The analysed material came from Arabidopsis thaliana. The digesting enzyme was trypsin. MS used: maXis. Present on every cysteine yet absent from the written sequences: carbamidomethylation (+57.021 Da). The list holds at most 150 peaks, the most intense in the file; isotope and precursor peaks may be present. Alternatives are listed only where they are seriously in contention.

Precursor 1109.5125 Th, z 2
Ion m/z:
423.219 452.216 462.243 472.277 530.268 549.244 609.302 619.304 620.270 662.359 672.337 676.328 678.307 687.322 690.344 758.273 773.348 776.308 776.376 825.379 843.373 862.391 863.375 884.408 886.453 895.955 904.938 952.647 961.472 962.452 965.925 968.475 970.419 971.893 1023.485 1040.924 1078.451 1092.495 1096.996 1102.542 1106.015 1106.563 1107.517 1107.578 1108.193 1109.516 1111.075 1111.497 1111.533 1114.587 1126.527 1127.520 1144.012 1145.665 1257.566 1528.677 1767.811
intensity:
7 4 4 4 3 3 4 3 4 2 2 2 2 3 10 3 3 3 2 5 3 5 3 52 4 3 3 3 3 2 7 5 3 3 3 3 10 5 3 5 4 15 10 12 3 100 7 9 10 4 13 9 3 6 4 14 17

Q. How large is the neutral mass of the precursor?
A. 2217.010 Da [(m/z − 1.00728) × 2].

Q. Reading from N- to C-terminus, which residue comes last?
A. Lysine [K].

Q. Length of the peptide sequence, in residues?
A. Its length is 21 residues.

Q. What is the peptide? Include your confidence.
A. SSLYPAAN[Deamidated]GVMPGFTDFSMPK
Conf.: 95%

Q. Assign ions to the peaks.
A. y4 = 462.243, y5 = 609.302, y7 = 825.379, y10 = 1126.527, y11 = 1257.566, y14 = 1528.677, y17 = 1767.811, y17^2 = 884.408, y18^2 = 965.925, b6 = 619.304, b7 = 690.344, b9 = 862.391, b10 = 961.472, b11 = 1092.495, y11-H2O^2 = 620.270, b5-H2O = 530.268, b7-H2O = 672.337, precursor^2 = 1109.516

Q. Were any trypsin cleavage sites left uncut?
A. Missed cleavages: none.

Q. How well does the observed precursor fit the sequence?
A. Error in ppm: -0.8 (calculated m/z 1109.5134).

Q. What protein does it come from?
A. Protein BLISTER (BLI, Q9LIQ9), residues 334 to 354 (other genes whose proteins hold it: 2).